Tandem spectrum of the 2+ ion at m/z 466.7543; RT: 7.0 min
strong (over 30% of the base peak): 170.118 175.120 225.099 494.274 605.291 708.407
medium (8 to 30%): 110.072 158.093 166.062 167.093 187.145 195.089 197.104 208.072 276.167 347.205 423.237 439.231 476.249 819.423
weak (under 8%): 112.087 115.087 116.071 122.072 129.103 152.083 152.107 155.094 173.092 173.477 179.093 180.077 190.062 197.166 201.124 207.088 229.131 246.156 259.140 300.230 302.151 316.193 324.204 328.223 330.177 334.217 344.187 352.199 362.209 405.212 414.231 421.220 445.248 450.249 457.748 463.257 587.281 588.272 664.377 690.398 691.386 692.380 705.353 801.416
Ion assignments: 708.41 [y5], 225.10 [b2], 494.27 [y4], 175.12 [y1], 110.07 [H immonium], 423.24 [y6^2+], 197.10 [a2], 439.23 [b3], 347.21 [y3], 158.09 [y1-NH3], 207.09 [b2-H2O], 463.26 [internal-K(hib)FT], 690.40 [y5-H2O], 330.18 [y3-NH3], 229.13 [y2-NH3], 691.39 [y5-NH3], 421.22 [b3-H2O], 352.20 [internal-HK(hib)], 362.21 [internal-K(hib)F], 246.16 [y2], 457.75 [precursor-H2O^2+], 112.09 [R-NH3 immonium], 173.09 [internal-TA], 414.23 [y6-H2O^2+], 445.25 [internal-K(hib)FT-H2O], 324.20 [internal-HK(hib)-CO]
Assignment: SHK(hib)FTAR
Reliability: 90%
Mods: hydroxyisobutyrylation on K3
Molecular formula: C41H65N13O12
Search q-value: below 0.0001
Observed mass: 931.494 Da

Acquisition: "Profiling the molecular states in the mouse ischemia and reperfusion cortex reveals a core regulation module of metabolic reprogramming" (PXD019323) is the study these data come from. Sampled organism(s): Mus musculus. Proteolysis: trypsin. MS2 spectra: HCD, acquired on Q Exactive Plus.